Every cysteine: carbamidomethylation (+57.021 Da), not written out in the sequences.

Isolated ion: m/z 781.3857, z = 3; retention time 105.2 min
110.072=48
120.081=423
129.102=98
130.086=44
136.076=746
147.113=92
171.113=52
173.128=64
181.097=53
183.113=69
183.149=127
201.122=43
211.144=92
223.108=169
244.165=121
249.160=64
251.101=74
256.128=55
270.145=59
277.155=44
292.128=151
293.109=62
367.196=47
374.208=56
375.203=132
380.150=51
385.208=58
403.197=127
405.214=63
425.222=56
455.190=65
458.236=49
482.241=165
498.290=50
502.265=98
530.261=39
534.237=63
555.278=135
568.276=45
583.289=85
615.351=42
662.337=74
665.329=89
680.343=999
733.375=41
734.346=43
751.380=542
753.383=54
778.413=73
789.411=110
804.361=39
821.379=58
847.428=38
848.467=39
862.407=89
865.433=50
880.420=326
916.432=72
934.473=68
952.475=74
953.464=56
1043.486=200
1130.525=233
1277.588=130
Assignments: 120.08 (F immonium) | 129.10 (y1-H2O) | 130.09 (y1-NH3) | 136.08 (Y immonium) | 147.11 (y1) | 173.13 (a2) | 183.11 (b2-H2O) | 183.15 (internal PI-CO) | 201.12 (b2) | 211.14 (internal PI) | 223.11 (internal SY-CO) | 249.16 (internal IY-CO) | 251.10 (internal SY) | 256.13 (internal PTG) | 270.15 (b3-H2O) | 277.16 (internal IY) | 292.13 (internal YQ) | 367.20 (b4-H2O) | 374.21 (internal PIY) | 385.21 (b4) | 403.20 (internal PTGF) | 405.21 (internal IYQ) | 425.22 (y3) | 455.19 (internal YQY) | 482.24 (y4) | 498.29 (b5) | 502.27 (internal PIYQ) | 534.24 (internal PTGFM) | 568.28 (internal IYQY) | 583.29 (y5) | 662.34 (y6-H2O) | 665.33 (internal PIYQY) | 680.34 (y6) | 733.38 (y7-H2O) | 734.35 (y7-NH3) | 751.38 (y7) | 778.41 (internal PIYQYL) | 789.41 (b7) | 862.41 (y8-H2O) | 880.42 (y8) | 934.47 (b8-H2O) | 952.48 (b8) | 1043.49 (y9) | 1130.53 (y10) | 1277.59 (y11)
Top candidate: ISSPIYQYLFSYEAPTGFMK
Estimated probability: 99%
Modified residues: none
Monoisotopic mass: 2341.1341 Da
Backbone bonds with an ion: 15 of 19
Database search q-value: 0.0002
Source protein: Carboxylic ester hydrolase (LOC409173, A0A7M7R6Q8)
Organism: Apis mellifera
Residues whose order the peaks leave open: I1-S2, S3-P4, Y6-Q7, F18-M19

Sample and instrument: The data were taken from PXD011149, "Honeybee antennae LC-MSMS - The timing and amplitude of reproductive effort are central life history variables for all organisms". The material is from Apis mellifera. Proteolysis was carried out with trypsin. Run on Q Exactive.